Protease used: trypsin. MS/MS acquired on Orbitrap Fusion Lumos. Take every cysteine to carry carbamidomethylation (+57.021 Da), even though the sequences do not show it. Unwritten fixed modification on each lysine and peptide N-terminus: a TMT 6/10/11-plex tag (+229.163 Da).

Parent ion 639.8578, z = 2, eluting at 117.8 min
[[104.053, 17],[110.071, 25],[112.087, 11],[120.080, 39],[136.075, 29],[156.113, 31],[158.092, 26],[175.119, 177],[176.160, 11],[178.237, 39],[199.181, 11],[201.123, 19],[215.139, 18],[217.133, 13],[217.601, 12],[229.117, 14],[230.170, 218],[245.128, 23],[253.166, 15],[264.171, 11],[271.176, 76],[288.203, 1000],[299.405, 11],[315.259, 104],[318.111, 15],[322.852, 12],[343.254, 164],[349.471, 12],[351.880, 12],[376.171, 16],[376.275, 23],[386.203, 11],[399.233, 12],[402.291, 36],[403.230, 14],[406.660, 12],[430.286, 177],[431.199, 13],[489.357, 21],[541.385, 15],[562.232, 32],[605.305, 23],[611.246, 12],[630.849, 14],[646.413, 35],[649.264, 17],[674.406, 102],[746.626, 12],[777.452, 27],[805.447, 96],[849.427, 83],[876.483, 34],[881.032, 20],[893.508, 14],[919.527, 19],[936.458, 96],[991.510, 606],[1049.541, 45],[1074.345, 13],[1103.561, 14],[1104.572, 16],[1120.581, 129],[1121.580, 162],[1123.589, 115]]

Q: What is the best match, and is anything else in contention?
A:
1) LSPFMADIR	confident

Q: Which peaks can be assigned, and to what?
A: immonium M = 104.053, immonium R-NH3 = 112.087, immonium F = 120.080, y1-NH3 = 158.092, y1 = 175.119, int(DI-CO) = 201.123, int(PF-CO) = 217.133, int(DI) = 229.117, tag ion = 230.170, int(PF) = 245.128, y2-NH3 = 271.176, y2 = 288.203, a1 = 315.259, int(MAD) = 318.111, b1 = 343.254, int(PFM) = 376.171, y3-NH3 = 386.203, a2 = 402.291, y3 = 403.230, b2 = 430.286, int(MADI) = 431.199, int(PFMAD) = 562.232, y5 = 605.305, precursor-H2O^2 = 630.849, a4 = 646.413, b4 = 674.406, a5 = 777.452, b5 = 805.447, y7 = 849.427, b6 = 876.483, y8 = 936.458, b7 = 991.510

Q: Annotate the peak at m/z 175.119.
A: The peak at m/z 175.119 comes from y1, that is, the last residue (R), charge 1+.

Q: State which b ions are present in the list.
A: b1, b2, b4, b5, b6 and b7.

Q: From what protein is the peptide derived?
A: Calponin-homology (CH) domain-containing protein (FLNA, A0ABI7VSR4), residues 656 to 664.